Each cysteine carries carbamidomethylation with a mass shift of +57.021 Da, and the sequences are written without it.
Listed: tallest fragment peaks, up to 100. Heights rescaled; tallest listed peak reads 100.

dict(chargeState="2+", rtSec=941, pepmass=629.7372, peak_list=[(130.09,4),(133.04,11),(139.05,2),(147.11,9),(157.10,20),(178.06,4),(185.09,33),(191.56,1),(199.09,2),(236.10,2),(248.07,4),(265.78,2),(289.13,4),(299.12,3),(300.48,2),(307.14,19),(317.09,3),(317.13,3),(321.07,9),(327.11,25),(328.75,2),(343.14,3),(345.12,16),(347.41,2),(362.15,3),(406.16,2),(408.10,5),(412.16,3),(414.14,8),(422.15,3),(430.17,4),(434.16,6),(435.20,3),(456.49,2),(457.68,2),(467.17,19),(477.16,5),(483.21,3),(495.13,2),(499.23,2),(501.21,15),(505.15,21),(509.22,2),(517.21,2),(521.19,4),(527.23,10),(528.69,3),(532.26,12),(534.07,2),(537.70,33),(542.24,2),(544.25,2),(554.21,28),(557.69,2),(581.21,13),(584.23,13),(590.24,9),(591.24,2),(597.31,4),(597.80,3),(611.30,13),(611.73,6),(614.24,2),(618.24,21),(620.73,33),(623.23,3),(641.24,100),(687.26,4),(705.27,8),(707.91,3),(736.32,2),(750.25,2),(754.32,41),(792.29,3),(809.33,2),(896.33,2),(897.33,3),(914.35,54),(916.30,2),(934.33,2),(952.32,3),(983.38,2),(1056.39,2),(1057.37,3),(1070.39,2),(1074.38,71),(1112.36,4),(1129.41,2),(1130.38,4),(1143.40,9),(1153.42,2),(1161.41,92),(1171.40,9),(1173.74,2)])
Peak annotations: 130.09 -> y1-NH3 | 133.04 -> imm(C(cam)) | 147.11 -> y1 | 157.10 -> a2 | 185.09 -> b2 | 248.07 -> internal-SC | 289.13 -> y2-H2O | 307.14 -> y2 | 317.13 -> a3 | 321.07 -> internal-CC | 327.11 -> b3-H2O | 345.12 -> b3 | 408.10 -> internal-SCC | 434.16 -> internal-CCI | 457.68 -> y7²⁺ | 467.17 -> y3 | 477.16 -> a4 | 505.15 -> b4 | 528.69 -> y8-H2O²⁺ | 537.70 -> y8²⁺ | 554.21 -> y4 | 581.21 -> y9²⁺ | 590.24 -> a5 | 618.24 -> b5 | 620.73 -> parent-H2O²⁺ | 623.23 -> y5-H2O | 641.24 -> y5 | 687.26 -> b6-H2O | 705.27 -> b6 | 754.32 -> y6 | 792.29 -> b7 | 896.33 -> y7-H2O | 897.33 -> y7-NH3 | 914.35 -> y7 | 1074.38 -> y8 | 1112.36 -> b9 | 1143.40 -> y9-H2O | 1161.41 -> y9
Proposed sequence: PSCCISSCCK
Chance of being right: 0.99
Runners-up: none
Modifications: only the fixed ones; Chemical formula: C46H79N15O18S4; Calculated monoisotopic mass: 1257.4610 Da; Matched intensity: 79%; Bond coverage: 9 of 9; Precursor neutral mass: 1257.460 Da

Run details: Sample conditions: run type: standard. The technique used to fragment the peptides was HCD. The peptides are synthetic standards.